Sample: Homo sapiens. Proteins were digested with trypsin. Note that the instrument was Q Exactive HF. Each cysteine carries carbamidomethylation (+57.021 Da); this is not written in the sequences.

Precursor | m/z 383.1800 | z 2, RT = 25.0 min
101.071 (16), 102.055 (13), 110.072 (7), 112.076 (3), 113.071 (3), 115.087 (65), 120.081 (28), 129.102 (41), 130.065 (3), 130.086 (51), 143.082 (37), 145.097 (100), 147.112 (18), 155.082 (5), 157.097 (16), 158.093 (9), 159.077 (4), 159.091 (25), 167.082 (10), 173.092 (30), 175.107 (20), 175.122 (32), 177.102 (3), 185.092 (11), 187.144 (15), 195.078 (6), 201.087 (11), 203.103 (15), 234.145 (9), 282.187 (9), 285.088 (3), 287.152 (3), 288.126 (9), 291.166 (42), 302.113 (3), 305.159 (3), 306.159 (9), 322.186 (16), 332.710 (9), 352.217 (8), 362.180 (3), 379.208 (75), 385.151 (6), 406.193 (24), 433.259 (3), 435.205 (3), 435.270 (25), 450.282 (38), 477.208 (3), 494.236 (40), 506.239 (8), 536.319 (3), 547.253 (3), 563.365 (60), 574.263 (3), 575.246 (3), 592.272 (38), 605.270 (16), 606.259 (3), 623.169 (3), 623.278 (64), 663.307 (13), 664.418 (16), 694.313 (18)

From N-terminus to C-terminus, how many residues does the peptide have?
7 residues in total.

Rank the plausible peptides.
AAEDGFR
Conf.: 99%

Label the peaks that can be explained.
y2	322.19
y3	379.21
y4	494.24
y5	623.28
y6	694.31
b2	143.08
y1-NH3	158.09
y2-NH3	305.16
y3-NH3	362.18
y4-NH3	477.21
y5-H2O	605.27
a2	115.09
immonium E	102.06
immonium F	120.08

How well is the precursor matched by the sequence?
+0.2 ppm, based on a calculated m/z of 383.1799.

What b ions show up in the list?
b2.